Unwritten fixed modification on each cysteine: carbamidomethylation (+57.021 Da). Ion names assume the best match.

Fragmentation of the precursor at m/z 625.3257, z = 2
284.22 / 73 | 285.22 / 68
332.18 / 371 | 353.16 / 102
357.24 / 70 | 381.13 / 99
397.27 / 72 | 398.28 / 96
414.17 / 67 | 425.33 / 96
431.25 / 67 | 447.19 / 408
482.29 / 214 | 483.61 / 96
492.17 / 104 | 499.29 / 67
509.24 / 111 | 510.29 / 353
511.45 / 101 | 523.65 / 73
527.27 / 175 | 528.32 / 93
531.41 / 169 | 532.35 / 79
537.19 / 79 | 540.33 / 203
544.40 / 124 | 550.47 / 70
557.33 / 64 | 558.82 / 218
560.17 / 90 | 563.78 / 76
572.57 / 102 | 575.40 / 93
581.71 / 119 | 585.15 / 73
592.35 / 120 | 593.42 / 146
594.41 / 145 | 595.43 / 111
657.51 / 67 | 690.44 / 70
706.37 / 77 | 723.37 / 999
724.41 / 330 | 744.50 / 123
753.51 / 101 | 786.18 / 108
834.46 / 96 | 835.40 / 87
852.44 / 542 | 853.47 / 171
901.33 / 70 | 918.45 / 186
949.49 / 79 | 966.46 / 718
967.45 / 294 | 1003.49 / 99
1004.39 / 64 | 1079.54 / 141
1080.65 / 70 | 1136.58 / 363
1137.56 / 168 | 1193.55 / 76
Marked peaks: y3 +GQK (332.18), y4 +N(+0.98) (447.19), y6 +LY (723.37), y7 +E (852.44), y8 +N (966.46), y9 +L (1079.54), y9^2+ (540.33), y10 +G (1136.58), b3 +IGL (284.22), b4 +N (398.28), b5 +E (527.27), b8 +LYN(+0.98) (918.45), y6-NH3 (706.37), y8-NH3 (949.49), y9-H2O^2+ (531.41), b4-NH3 (381.13), b5-H2O (509.24), b5-NH3 (510.29), b8-NH3 (901.33), a5 (499.29), b5-NH3 isotope (511.45), y6 isotope (724.41), y7 isotope (853.47), y8 isotope (967.45), y9 isotope (1080.65), y10 isotope (1137.56)
Best hit: IGLNELYN(+0.98)GQK, 98%
Mods: deamidation on N8
Formula: C55H88N14O19
Error: +1.5 ppm
Explained intensity: 63%
Bonds covered: 7 of 10
Neutral mass: 1248.637 Da
Order taken from the database: L6-Y7, G9-K11

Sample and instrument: The protease used was trypsin. The spectra come from LTQ Orbitrap Velos, and fragmentation was by CID. Fragment m/z values are accurate only to about 0.5.